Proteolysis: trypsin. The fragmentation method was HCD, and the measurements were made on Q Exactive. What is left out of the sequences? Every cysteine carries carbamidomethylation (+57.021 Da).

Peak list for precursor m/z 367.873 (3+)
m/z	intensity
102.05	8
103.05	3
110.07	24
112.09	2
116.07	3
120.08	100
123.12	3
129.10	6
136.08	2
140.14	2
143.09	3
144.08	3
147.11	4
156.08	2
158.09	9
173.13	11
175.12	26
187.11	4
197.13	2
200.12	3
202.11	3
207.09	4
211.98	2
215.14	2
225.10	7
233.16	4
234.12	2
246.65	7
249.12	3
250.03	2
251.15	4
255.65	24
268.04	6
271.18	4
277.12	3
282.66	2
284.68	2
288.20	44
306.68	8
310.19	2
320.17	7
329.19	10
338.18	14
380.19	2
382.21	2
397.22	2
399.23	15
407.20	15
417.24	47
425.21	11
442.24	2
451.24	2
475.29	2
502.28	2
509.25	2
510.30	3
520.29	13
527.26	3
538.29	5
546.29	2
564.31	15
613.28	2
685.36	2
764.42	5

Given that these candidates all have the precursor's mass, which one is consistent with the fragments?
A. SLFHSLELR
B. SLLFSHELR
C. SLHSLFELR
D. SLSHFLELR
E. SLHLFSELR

C = SLHSLFELR. Matched ions (b and y): 5 for A, 5 for B, 11 for C, 6 for D and 7 for E.

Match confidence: 0.99
Peak labels: 102.05 is imm(E), 110.07 is imm(H), 112.09 is imm(R-17), 120.08 is imm(F), 158.09 is y(1)-17, 173.13 is a(2), 175.12 is y(1), 200.12 is y(3)-18^2, 207.09 is int. HS-18, 225.10 is int. HS, 249.12 is int. FE-28, 251.15 is int. LH, 271.18 is y(2)-17, 277.12 is int. FE, 282.66 is y(4)^2, 288.20 is y(2), 310.19 is a(3), 320.17 is b(3)-18, 338.18 is b(3), 397.22 is a(4), 399.23 is y(3)-18, 407.20 is b(4)-18, 417.24 is y(3), 425.21 is b(4), 442.24 is y(7)-18^2, 451.24 is y(7)^2, 510.30 is a(5), 520.29 is b(5)-18, 538.29 is b(5), 564.31 is y(4), 685.36 is b(6), 764.42 is y(6)